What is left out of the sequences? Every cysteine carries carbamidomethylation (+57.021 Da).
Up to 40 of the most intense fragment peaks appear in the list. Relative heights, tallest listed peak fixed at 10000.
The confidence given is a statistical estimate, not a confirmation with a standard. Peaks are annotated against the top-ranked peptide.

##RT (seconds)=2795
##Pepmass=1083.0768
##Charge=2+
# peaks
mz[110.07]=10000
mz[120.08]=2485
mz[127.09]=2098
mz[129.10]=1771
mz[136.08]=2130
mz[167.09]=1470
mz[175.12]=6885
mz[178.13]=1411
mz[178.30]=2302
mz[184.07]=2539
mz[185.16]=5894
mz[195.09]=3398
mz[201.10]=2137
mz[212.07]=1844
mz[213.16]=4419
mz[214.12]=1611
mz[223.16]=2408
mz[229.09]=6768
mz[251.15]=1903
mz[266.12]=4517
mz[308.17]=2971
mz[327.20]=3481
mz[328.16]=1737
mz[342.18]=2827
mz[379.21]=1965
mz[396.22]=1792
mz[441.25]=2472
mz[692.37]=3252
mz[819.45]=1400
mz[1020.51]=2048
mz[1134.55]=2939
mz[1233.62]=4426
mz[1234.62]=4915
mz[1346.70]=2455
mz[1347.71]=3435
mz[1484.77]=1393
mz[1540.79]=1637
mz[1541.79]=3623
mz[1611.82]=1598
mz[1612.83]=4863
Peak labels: 175.12 -> y1 | 692.37 -> y5 | 1020.51 -> y8 | 1134.55 -> y9 | 1233.62 -> y10 | 1346.70 -> y11 | 1540.79 -> y13 | 1611.82 -> y14 | 213.16 -> b2 | 327.20 -> b3 | 441.25 -> b4 | 819.45 -> b8 | 185.16 -> a2 | 167.09 -> internal-GH-CO | 195.09 -> internal-GH | 201.10 -> internal-NN-CO | 214.12 -> internal-VN | 223.16 -> internal-HI-CO | 229.09 -> internal-NN | 251.15 -> internal-HI | 266.12 -> internal-AGH | 308.17 -> internal-GHI | 328.16 -> internal-VNN | 342.18 -> internal-NNI | 379.21 -> internal-IAGH | 110.07 -> immonium H | 120.08 -> immonium F | 1234.62 -> y10 M+1 | 1347.71 -> y11 M+1
Best match: LVNNIAGHIVNAQEFLQER (almost certain)
Mods: none
Explained intensity: 79%
Cleavages seen: 11 of 18
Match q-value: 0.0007
From protein: Catalase (O3P69_008712, D0EVW7)
Protein positions: 455-473
Neutral mass: 2164.139 Da
Residues the ladder does not order: L1-V2, G7-H8, A12-E14, F15-E18

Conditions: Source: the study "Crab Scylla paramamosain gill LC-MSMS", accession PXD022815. Source organism: Scylla paramamosain. The digesting enzyme was trypsin. Instrument used: Orbitrap Fusion Lumos. Fragmentation used: HCD.